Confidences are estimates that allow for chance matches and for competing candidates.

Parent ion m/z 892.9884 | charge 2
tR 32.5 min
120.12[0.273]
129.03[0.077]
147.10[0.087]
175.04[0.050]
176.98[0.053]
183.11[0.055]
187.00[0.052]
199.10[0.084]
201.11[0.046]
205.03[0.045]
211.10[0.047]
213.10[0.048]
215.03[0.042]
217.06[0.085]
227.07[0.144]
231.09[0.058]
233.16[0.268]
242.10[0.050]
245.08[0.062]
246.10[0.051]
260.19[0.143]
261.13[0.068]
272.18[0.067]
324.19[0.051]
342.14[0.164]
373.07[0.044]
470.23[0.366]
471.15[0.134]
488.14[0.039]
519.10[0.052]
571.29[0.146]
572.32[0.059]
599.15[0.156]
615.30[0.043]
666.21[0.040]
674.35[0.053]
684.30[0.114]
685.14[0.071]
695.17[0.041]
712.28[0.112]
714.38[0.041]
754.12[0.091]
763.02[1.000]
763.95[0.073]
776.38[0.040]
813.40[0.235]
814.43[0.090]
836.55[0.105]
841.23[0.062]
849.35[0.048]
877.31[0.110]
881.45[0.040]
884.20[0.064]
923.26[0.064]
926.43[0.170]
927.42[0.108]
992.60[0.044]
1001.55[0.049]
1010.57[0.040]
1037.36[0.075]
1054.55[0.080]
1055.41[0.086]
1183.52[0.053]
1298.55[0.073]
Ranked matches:
- LFPEDEQIELTPILK [99%]
PTMs: none | Chemical formula: C83H133N17O26 | Mass error: +0.8 ppm | Intensity explained: 57% | Backbone bonds with an ion: 13 of 14 | Protein match: YTH domain-containing protein 1 (Ythdc1, Q9VZQ1) | Species: Drosophila melanogaster | Neutral mass: 1783.962 Da
Interpreted peaks: 120.12 (imm. F); 129.03 (y1-H2O); 147.10 (y1); 233.16 (a2); 242.10 (y2-H2O); 260.19 (y2); 373.07 (y3); 470.23 (y4); 471.15 (y4+i); 571.29 (y5); 572.32 (y5+i); 684.30 (y6); 714.38 (y12²⁺); 763.02 (y13²⁺); 813.40 (y7); 814.43 (y7+i); 836.55 (y14²⁺); 841.23 (b7-H2O); 926.43 (y8); 927.42 (y8+i); 1054.55 (y9); 1183.52 (y10)

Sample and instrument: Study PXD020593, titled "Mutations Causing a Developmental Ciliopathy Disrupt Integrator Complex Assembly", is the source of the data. Organisms in this study: Drosophila melanogaster and Homo sapiens. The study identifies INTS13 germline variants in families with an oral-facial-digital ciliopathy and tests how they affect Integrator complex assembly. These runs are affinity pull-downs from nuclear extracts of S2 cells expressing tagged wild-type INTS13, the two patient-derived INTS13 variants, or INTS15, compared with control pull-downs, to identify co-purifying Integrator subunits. Nuclear extracts, anti-FLAG agarose immunoprecipitation, S-Trap digestion with trypsin; nanoLC-MS/MS on C18 PepMap column, Orbitrap Fusion, positive mode top-speed DDA with ion-trap CID MS/MS, label free. The proteins underwent trypsin digestion. Acquisition was done on Orbitrap Fusion. Fragment m/z values are accurate only to about 0.5.